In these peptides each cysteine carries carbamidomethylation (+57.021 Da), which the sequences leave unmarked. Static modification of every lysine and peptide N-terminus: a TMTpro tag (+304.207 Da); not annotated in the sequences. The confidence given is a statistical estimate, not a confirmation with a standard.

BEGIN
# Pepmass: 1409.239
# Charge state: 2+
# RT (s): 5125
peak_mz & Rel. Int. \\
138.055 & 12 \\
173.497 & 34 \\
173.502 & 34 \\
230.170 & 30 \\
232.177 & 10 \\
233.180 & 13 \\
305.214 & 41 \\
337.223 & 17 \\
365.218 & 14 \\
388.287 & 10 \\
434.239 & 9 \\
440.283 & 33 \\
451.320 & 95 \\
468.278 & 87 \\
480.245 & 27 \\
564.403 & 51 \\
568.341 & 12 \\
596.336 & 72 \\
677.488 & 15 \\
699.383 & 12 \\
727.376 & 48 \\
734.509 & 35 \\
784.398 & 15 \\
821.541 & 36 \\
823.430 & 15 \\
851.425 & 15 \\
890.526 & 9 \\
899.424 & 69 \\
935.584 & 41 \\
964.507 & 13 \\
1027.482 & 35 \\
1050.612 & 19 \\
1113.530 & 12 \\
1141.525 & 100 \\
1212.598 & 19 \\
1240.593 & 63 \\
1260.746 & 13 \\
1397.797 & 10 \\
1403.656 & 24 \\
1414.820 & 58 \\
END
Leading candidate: YQMGDQNVYPGPIDNSGLLK
Match confidence: 0.99
PTMs: only the fixed ones
Calculated mass: 2816.4664 Da
Organism: Rattus norvegicus
Precursor neutral mass: 2816.463 Da
Residues the ladder does not order: P10-G11, P12-I13
Fragment assignments:
m/z 1141.525: b7
m/z 451.320: y1
m/z 468.278: b1
m/z 596.336: b2
m/z 899.424: b5
m/z 1240.593: b8
m/z 1414.820: y11
m/z 564.403: y2
m/z 727.376: b3
m/z 935.584: y6
m/z 305.214: tag ion
m/z 821.541: y5
m/z 734.509: y4
m/z 1027.482: b6
m/z 440.283: a1
m/z 480.245: internal-PGPID
m/z 1403.656: b9
m/z 1212.598: a8
m/z 1050.612: y7
m/z 784.398: b4
m/z 677.488: y3
m/z 365.218: internal-PGPI
m/z 1260.746: y9
m/z 699.383: a3
m/z 1113.530: a7
m/z 568.341: a2
m/z 1397.797: y11-NH3

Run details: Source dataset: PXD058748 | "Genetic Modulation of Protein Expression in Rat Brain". Sample species: Rattus norvegicus. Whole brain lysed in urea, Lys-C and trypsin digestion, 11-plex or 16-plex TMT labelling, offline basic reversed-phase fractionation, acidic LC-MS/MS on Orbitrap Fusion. Experimental condition: material: whole brain. Protease: trypsin. Acquisition details: instrument Orbitrap Fusion, fragmentation HCD.